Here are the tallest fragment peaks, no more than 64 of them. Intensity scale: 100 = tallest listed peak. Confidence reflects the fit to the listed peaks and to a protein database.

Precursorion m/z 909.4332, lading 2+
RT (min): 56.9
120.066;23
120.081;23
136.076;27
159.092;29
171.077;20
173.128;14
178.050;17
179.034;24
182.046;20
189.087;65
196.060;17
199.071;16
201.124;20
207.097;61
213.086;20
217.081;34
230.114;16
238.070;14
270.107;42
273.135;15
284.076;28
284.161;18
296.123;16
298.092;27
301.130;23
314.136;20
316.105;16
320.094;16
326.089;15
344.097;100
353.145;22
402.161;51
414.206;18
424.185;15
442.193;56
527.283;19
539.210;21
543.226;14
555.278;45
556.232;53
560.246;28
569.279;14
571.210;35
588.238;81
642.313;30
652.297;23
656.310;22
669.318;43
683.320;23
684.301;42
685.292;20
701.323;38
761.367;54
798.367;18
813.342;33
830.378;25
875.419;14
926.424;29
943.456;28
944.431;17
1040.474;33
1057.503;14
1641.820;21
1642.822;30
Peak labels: 120.066 y1 +T; 207.097 y2 +S; 761.367 y8; 875.419 y9 +N; 217.081 b2 +DT; 402.161 b4 +AN; 588.238 b5 +W; 701.323 b6 +L; 830.378 b7 +E; 943.456 b8 +I; 1057.503 b9 +N; 199.071 b2-H2O; 270.107 b3-H2O; 571.210 b5-NH3; 683.320 b6-H2O; 684.301 b6-NH3; 813.342 b7-NH3; 926.424 b8-NH3; 1040.474 b9-NH3; 189.087 a2; 560.246 a5; 173.128 internal-IS-CO; 201.124 internal-IS; 213.086 internal-PD; 230.114 internal-TGA; 273.135 internal-NW-CO; 296.123 internal-PDT-H2O; 301.130 internal-NW; 314.136 internal-PDT; 442.193 internal-PDTGA; 555.278 internal-PDTGAI; 159.092 immonium W
Suggested sequence: DTANWLEINPDTGAIST
Assignment confidence: confident, 99%
Modifications: none | Molecular formula: C78H120N20O30 | Protein: Cadherin-1 (CDH1, P12830) | Protein positions: 528-544 | Protein's organism: Homo sapiens | Neutral mass: 1816.852 Da

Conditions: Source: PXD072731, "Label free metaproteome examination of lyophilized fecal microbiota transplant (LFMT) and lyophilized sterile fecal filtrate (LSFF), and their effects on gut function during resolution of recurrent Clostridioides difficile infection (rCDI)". Organism(s): Homo sapiens. Digestion enzyme: trypsin. Acquired on Orbitrap Exploris 480 with HCD.